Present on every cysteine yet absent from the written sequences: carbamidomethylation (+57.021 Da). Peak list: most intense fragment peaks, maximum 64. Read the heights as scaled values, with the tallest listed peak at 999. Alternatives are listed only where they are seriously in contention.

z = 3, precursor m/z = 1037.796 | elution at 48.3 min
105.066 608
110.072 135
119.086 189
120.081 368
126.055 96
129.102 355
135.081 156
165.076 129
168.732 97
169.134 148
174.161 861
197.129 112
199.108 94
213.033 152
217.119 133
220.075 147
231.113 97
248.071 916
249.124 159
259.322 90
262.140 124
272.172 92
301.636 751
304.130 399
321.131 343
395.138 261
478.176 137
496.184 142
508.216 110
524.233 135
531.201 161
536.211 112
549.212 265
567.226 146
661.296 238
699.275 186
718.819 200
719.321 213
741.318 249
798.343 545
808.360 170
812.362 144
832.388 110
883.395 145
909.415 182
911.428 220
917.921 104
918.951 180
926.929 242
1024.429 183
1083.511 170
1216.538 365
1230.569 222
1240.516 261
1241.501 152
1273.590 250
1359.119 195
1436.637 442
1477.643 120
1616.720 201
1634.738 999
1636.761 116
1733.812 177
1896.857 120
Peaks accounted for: 110.072 immonium H | 120.081 immonium F | 129.102 y1-H2O | 169.134 int(VP-CO) | 197.129 int(VP) | 199.108 int(PT) | 220.075 a2 | 231.113 int(FT-H2O) | 248.071 b2 | 249.124 int(FT) | 262.140 y2 | 395.138 b3 | 478.176 b4-H2O | 496.184 b4 | 524.233 y4 | 549.212 b5-H2O | 567.226 b5 | 661.296 y5 | 718.819 y12++ | 719.321 b7-H2O | 741.318 int(PDEHYV) | 808.360 y6 | 909.415 y7 | 1024.429 y8 | 1216.538 y21++ | 1240.516 y10 | 1359.119 y24++ | 1436.637 y12 | 1477.643 b13 | 1616.720 y14-H2O | 1634.738 y14 | 1733.812 y15 | 1896.857 y16
Rank 1: SCFTALGPDEHYVPTPVTDDTFHFDDK
Estimated probability: 99%
PTMs: only the fixed ones; Molecular formula: C139H195N33O47S; Monoisotopic mass: 3110.3604 Da; Matched intensity: 53%; Backbone bonds with an ion: 16 of 26; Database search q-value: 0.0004; Species: Xenopus laevis; Order taken from the database: S1-C2, G7-H11, P14-T15, P16-V17, T18-D19, F24-D25, D26-K27

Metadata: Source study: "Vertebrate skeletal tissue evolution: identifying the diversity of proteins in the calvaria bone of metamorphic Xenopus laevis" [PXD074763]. Sample species: Xenopus laevis. The sample: material: calvaria bone (frontoparietal); time: stage NF60 (metamorphic tadpole). Peptides were produced with trypsin as the protease. Instrument and fragmentation method: Q Exactive HF-X, HCD.